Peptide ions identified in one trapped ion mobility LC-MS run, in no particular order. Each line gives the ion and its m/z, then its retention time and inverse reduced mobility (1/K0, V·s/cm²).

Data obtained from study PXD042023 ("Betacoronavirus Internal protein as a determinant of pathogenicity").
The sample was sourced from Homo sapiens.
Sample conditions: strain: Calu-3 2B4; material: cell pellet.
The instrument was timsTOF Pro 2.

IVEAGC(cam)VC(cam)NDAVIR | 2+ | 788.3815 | 29.1 min | 1.040
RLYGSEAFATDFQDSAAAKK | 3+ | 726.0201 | 29.7 min | 0.989
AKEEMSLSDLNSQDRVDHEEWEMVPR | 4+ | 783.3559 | 37.4 min | 0.973
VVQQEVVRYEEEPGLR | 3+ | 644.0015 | 28.8 min | 0.905
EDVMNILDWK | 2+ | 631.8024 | 48.0 min | 0.919
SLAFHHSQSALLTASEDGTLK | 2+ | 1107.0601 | 30.6 min | 1.257
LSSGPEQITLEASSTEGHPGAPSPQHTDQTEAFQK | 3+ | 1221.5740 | 31.6 min | 1.170
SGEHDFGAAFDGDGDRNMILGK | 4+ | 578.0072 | 36.0 min | 0.890
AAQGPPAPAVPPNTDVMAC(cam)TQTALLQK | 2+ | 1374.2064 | 42.2 min | 1.386
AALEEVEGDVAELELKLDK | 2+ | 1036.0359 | 48.8 min | 1.343
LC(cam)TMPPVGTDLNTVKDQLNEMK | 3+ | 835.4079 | 43.5 min | 1.000
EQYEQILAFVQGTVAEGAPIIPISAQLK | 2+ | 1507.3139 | 57.5 min | 1.443
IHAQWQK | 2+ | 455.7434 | 9.9 min | 0.774
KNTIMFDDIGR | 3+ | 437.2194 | 29.4 min | 0.753
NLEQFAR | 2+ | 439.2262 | 20.6 min | 0.788
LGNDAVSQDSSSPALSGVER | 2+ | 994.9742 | 29.0 min | 1.131
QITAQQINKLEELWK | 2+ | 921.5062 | 42.5 min | 1.219
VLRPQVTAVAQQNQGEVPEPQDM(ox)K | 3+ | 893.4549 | 28.4 min | 0.988
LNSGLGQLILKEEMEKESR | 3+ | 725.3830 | 37.0 min | 0.998
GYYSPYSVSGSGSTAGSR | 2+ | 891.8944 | 25.5 min | 1.049
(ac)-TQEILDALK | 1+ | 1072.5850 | 47.6 min | 1.340
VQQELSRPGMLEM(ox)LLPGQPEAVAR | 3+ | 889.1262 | 42.8 min | 1.035
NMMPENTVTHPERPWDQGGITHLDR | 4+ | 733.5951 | 33.0 min | 0.976
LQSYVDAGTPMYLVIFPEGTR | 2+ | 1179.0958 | 52.2 min | 1.273
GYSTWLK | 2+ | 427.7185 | 27.2 min | 0.761
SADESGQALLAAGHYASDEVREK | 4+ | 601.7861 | 32.5 min | 0.881
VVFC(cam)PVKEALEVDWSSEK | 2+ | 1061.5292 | 43.7 min | 1.245
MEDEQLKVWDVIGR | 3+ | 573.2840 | 41.7 min | 0.796
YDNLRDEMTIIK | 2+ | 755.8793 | 33.7 min | 1.046
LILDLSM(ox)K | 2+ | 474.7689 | 35.3 min | 0.819
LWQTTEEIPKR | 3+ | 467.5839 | 24.7 min | 0.786
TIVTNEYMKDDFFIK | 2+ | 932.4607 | 41.3 min | 1.199
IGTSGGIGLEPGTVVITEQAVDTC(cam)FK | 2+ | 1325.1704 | 48.1 min | 1.361
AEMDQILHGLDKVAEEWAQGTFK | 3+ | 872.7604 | 54.2 min | 1.078
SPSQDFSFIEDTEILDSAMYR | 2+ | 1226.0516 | 52.7 min | 1.290
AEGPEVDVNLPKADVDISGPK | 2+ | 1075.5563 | 38.4 min | 1.234
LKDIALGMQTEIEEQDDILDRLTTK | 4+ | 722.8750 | 47.3 min | 0.901
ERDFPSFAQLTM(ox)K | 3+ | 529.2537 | 36.3 min | 0.758
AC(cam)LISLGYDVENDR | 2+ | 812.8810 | 40.8 min | 1.064
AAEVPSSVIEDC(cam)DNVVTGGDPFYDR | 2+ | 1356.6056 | 44.4 min | 1.368
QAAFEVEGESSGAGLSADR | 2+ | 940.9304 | 31.0 min | 1.103
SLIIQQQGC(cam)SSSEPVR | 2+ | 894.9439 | 27.3 min | 1.086